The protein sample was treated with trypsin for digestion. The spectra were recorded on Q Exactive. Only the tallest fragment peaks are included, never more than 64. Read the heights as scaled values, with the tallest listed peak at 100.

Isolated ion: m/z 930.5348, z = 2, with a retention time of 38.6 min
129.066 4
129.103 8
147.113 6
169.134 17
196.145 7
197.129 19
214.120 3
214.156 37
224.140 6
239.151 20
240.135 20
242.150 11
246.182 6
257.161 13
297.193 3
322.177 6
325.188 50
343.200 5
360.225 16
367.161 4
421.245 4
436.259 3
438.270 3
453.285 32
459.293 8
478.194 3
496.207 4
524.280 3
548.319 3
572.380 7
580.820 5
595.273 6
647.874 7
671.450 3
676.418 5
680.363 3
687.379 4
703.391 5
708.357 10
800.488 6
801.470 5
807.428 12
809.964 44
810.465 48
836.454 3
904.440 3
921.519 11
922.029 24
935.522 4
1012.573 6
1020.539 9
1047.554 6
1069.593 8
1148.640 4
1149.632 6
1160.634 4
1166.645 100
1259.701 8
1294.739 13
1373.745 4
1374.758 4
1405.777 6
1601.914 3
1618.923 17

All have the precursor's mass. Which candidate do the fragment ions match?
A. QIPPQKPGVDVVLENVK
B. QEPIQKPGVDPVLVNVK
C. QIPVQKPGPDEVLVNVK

Option C.

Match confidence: 0.99
Peak assignments: 1166.645 (y_11) | 325.188 (internal PVQ) | 810.465 (y_15^2+i) | 809.964 (y_15^2) | 214.156 (a_2) | 453.285 (internal PVQK) | 922.029 (precursor-NH3^2) | 197.129 (internal PV) | 1618.923 (y_15) | 169.134 (internal PV-CO) | 360.225 (y_3) | 257.161 (internal QK) | 1294.739 (y_12) | 242.150 (b_2) | 1069.593 (y_10) | 459.293 (y_4) | 129.103 (y_1-H2O) | 647.874 (y_12^2) | 572.380 (y_5) | 224.140 (b_2-H2O) | 595.273 (internal PGPDEV) | 800.488 (y_7) | 1012.573 (y_9) | 147.113 (y_1) | 246.182 (y_2) | 322.177 (b_3-NH3) | 1405.777 (y_13-NH3) | 343.200 (y_3-NH3) | 676.418 (b_6-H2O) | 703.391 (y_13-NH3^2) | 1148.640 (y_11-H2O) | 496.207 (internal PGPDE) | 367.161 (internal PGPD) | 421.245 (b_4-NH3) | 438.270 (b_4) | 214.120 (internal VN) | 671.450 (y_6) | 548.319 (b_5-H2O)